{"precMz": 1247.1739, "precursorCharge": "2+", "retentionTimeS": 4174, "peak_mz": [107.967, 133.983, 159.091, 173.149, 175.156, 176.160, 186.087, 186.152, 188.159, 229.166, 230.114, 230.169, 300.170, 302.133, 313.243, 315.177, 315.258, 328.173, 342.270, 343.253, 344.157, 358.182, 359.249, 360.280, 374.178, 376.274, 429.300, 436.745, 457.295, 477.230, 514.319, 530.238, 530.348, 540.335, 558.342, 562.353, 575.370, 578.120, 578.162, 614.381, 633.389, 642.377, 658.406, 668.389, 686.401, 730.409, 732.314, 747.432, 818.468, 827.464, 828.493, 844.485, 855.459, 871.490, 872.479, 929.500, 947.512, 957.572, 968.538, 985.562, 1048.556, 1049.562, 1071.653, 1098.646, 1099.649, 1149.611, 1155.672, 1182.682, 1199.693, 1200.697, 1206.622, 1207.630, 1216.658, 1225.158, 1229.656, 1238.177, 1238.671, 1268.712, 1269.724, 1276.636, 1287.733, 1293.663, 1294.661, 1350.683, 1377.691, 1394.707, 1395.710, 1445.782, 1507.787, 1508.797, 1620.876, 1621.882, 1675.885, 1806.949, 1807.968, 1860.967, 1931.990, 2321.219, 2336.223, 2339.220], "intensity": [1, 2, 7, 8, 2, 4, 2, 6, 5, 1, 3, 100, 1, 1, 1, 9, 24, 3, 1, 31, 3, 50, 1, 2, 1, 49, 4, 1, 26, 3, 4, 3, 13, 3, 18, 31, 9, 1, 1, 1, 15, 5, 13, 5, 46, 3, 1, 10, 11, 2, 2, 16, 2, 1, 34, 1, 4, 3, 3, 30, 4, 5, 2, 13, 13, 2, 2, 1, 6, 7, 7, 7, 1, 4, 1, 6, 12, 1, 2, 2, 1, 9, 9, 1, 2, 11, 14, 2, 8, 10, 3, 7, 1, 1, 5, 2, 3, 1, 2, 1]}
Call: [TMT6plex]-INTQWLLTSGTTEANAWK[TMT6plex] at M+1, 90%
Modified residues: a TMT 6/10/11-plex tag on the N-terminus and a TMT 6/10/11-plex tag on K18 | Chemical formula: C107[13C]8H180N26[15N]2O33 | Share of listed intensity explained: 79% | Cleavages seen: 17 of 17 | Protein: Streptavidin (P22629) | Residues: 128-145 | Organism: Streptomyces avidinii | Neutral mass: 2492.333 Da (M+1 peak) | Order not shown by the fragments: none
Ions assigned: [(376.274, "y1"), (562.353, "y2"), (633.389, "y3"), (747.432, "y4"), (818.468, "y5"), (947.512, "y6"), (1048.556, "y7"), (1149.611, "y8"), (1206.622, "y9"), (1293.663, "y10"), (1394.707, "y11"), (1507.787, "y12"), (1620.876, "y13"), (1806.949, "y14"), (343.253, "b1"), (457.295, "b2"), (558.342, "b3"), (686.401, "b4"), (872.479, "b5"), (985.562, "b6"), (1098.646, "b7"), (1199.693, "b8"), (359.249, "y1-NH3"), (730.409, "y4-NH3"), (929.500, "y6-H2O"), (1276.636, "y10-NH3"), (1377.691, "y11-NH3"), (540.335, "b3-H2O"), (668.389, "b4-H2O"), (855.459, "b5-NH3"), (968.538, "b6-NH3"), (1268.712, "b9-H2O"), (315.258, "a1"), (429.300, "a2"), (530.348, "a3"), (658.406, "a4"), (844.485, "a5"), (957.572, "a6"), (186.087, "int AN"), (230.114, "int TQ"), (300.170, "int WL"), (302.133, "int TEA"), (344.157, "int NTQ"), (530.238, "int NTQW"), (159.091, "imm. W"), (230.169, "cleaved tag"), (1049.562, "y7 M+1"), (1099.649, "b7 M+1"), (1200.697, "b8 M+1"), (1207.630, "y9 M+1"), (1269.724, "b9-H2O M+1"), (1294.661, "y10 M+1"), (1395.710, "y11 M+1"), (1508.797, "y12 M+1"), (1621.882, "y13 M+1")]

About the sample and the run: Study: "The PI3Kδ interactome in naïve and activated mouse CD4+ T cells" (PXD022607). This one is from Mus musculus. The sample: material: CD4+ T cell blasts; extract: streptavidin affinity purification; mixed: p110δ-AviTag vs control pull-down, unstimulated vs TCR-stimulated. Protein digestion was performed with trypsin. Peptides were fragmented with HCD and the spectra were recorded on Q Exactive Plus.